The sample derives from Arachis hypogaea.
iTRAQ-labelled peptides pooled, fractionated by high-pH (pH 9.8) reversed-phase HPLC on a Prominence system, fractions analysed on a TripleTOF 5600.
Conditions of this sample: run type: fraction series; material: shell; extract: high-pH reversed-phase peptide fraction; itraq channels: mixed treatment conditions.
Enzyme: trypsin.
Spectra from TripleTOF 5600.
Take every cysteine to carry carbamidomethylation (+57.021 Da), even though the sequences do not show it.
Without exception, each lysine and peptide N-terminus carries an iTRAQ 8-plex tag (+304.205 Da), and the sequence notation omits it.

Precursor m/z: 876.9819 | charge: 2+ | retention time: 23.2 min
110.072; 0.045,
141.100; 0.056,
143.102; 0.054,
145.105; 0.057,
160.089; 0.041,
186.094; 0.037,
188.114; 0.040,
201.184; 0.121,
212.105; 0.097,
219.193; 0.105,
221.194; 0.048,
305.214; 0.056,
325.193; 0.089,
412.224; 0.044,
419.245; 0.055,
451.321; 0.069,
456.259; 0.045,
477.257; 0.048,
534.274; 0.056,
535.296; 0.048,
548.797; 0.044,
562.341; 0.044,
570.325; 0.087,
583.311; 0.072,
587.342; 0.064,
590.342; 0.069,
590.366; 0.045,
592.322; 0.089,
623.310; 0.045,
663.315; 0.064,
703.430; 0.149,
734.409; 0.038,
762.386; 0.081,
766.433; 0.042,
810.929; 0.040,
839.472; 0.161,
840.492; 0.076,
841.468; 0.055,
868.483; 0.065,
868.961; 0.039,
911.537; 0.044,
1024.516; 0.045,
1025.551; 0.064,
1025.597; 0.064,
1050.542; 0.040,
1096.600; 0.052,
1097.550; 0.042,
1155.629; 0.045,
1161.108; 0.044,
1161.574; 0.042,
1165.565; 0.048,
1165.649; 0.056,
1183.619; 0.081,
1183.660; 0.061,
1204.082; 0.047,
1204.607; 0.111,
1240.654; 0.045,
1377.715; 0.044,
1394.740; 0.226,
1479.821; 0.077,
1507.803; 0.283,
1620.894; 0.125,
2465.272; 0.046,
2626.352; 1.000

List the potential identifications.
DGLLHANASPNLLN
Match probability: 99%

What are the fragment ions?
mz,ion
110.072,immonium H
305.214,cleaved tag
477.257,b2
548.797,b8²⁺
562.341,a3
570.325,y5
583.311,b9-H2O²⁺
590.342,b3
592.322,b9²⁺
703.430,b4
840.492,b5
868.483,precursor-NH3²⁺
911.537,b6
1025.551,b7
1050.542,y10
1096.600,b8
1165.649,b9-H2O
1183.619,b9
1377.715,b11-NH3
1394.740,b11
1479.821,a12
1507.803,b12
1620.894,b13

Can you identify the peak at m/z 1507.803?
The ion observed at m/z 1507.803 is b12. It represents the first 12 residues (DGLLHANASPNL), charge 1+.

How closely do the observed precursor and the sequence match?
A theoretical m/z of 876.9809 puts the error at +1.1 ppm.